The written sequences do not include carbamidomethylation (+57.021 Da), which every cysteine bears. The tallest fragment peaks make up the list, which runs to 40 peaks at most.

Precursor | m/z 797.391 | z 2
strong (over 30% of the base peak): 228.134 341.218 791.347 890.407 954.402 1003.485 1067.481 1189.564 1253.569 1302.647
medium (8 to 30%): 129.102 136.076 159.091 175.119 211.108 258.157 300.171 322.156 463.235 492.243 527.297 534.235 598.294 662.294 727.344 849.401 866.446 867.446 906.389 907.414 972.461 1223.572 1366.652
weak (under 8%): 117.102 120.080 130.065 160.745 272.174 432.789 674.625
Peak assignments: 175.119 y1 +R, 322.156 y2 +M[Oxidation], 534.235 y4 +PD, 662.294 y5 +Q, 954.402 y7 +YE, 1067.481 y8 +L, 1253.569 y9 +W, 1366.652 y10 +I, 228.134 b2 +VQ, 341.218 b3 +I, 527.297 b4 +W, 258.157 y2-CH4SO, 598.294 y5-CH4SO, 727.344 y6-CH4SO, 890.407 y7-CH4SO, 1003.485 y8-CH4SO, 1189.564 y9-CH4SO, 1302.647 y10-CH4SO, 211.108 b2-NH3, 272.174 int IW-CO, 300.171 int IW, 463.235 int WLY, 136.076 imm Y, 159.091 imm W
Leading candidate: VQIWLYEQPDM[Oxidation]R
Probability: 99%
Mods: oxidation on M11 | Monoisotopic mass: 1592.7657 Da | Matched intensity: 79% | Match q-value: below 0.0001 | From protein: Small nuclear ribonucleoprotein E (TGME49_275750, A0A125YK48) | Organism: Toxoplasma gondii | Measured neutral mass: 1592.767 Da | Stretches of unproven order: V1-Q2, Y6-E7, P9-D10

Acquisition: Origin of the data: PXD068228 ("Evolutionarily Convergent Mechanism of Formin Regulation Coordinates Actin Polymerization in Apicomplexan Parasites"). organism=Toxoplasma gondii ME49. Sample conditions: strain: ME49; extract: in-gel tryptic digest. Proteolysis was carried out with trypsin. Measurements were performed with Orbitrap Eclipse as the instrument.